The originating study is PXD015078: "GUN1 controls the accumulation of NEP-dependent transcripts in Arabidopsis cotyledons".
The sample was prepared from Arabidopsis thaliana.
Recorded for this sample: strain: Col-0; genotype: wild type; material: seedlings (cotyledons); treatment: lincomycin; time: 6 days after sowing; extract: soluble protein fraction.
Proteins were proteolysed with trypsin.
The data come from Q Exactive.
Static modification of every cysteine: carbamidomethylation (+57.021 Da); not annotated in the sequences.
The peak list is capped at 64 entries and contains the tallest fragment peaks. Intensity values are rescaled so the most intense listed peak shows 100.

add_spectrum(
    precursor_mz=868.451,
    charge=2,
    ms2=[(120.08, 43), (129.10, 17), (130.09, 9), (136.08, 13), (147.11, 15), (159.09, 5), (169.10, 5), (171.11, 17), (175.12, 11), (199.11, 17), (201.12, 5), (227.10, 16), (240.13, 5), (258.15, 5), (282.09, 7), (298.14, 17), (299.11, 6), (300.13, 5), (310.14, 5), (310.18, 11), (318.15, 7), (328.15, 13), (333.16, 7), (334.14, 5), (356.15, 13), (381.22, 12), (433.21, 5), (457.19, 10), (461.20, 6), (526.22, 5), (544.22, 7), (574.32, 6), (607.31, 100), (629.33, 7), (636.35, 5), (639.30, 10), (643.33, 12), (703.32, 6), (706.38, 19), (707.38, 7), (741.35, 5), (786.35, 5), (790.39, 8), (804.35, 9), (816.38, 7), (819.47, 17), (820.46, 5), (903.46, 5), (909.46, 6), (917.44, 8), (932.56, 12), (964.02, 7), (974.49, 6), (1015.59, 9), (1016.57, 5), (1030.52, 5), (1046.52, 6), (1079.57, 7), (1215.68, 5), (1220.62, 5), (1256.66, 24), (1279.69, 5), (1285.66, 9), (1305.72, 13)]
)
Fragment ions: 147.11 y_1, 310.18 y_2, 381.22 y_3, 607.31 y_5, 706.38 y_6, 819.47 y_7, 932.56 y_8, 1079.57 y_9, 1279.69 y_11, 199.11 b_2, 328.15 b_3, 457.19 b_4, 544.22 b_5, 804.35 b_7, 917.44 b_8, 1030.52 b_9, 129.10 y_1-H2O, 130.09 y_1-NH3, 1015.59 y_9-CH4SO, 310.14 b_3-H2O, 526.22 b_5-H2O, 639.30 b_6-H2O, 786.35 b_7-H2O, 171.11 a_2, 201.12 int SL, 227.10 int PE, 298.14 int PEA, 356.15 int PEE, 461.20 int PEAY, 136.08 imm. Y
Interpretation: TPEESLM(ox)ILVPEAYK - 99%
PTMs: oxidation on M7; Bond coverage: 12 of 14; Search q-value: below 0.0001; Observed mass: 1734.887 Da